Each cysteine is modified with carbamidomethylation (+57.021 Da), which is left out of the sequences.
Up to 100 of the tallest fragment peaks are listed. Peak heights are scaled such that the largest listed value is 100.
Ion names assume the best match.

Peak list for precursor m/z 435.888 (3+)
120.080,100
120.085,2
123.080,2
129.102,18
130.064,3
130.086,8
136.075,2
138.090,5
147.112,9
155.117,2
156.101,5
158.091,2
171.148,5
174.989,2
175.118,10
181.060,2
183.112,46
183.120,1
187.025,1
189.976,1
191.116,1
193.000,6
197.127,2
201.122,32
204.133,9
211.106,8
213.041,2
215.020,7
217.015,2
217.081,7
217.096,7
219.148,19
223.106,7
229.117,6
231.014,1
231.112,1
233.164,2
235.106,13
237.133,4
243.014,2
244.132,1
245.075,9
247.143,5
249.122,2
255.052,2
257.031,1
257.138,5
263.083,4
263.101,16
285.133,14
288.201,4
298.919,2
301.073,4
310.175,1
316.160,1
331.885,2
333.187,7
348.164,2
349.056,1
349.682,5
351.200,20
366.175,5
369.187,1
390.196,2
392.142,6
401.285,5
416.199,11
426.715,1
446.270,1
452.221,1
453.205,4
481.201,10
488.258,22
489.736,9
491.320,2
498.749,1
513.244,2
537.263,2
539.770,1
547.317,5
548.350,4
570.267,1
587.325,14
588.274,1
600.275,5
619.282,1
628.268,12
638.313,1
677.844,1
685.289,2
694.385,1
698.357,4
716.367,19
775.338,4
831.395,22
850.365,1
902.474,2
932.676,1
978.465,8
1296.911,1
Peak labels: 147.11 [y1] | 204.13 [y2] | 351.20 [y3] | 488.26 [y4] | 587.33 [y5] | 716.37 [y6] | 831.40 [y7] | 416.20 [y7^2+] | 978.47 [y8] | 489.74 [y8^2+] | 229.12 [b2] | 129.10 [y1-H2O] | 130.09 [y1-NH3] | 333.19 [y3-H2O] | 698.36 [y6-H2O] | 349.68 [y6-H2O^2+] | 211.11 [b2-H2O] | 310.18 [b3-H2O] | 201.12 [a2] | 217.08 [DE-CO internal] | 219.15 [VF-CO internal] | 235.11 [FD-CO internal] | 237.13 [VH internal] | 245.08 [DE internal] | 247.14 [VF internal] | 257.14 [HF-CO internal] | 263.10 [FD internal] | 285.13 [HF internal] | 348.16 [EVH-H2O internal] | 366.18 [EVH internal] | 392.14 [FDE internal] | 481.20 [DEVH internal] | 513.24 [EVHF internal] | 120.08 [imm F]
Proposed peptide: EVVFDEVHFGK, high, 99%
Chemical formula: C61H88N14O18
Calculated mass: 1304.6401 Da
Bond coverage: 9 of 10
Protein match: Dolichyl-phosphate-mannose--protein mannosyltransferase 4 (PMT4, P46971)
Measured neutral mass: 1304.642 Da
Residues whose order the peaks leave open: E1-V2

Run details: Taxon: Saccharomyces cerevisiae. Experimental condition: strain: BY4742 derivative; material: purified oligosaccharyltransferase complex; genotype: OST3 complex only (ost6 deletion, OST3 overexpression, OST4-1D4 tag); extract: tryptic peptides, EndoH deglycosylated. Proteins were digested with trypsin. Note that the data were acquired on Q Exactive with HCD fragmentation.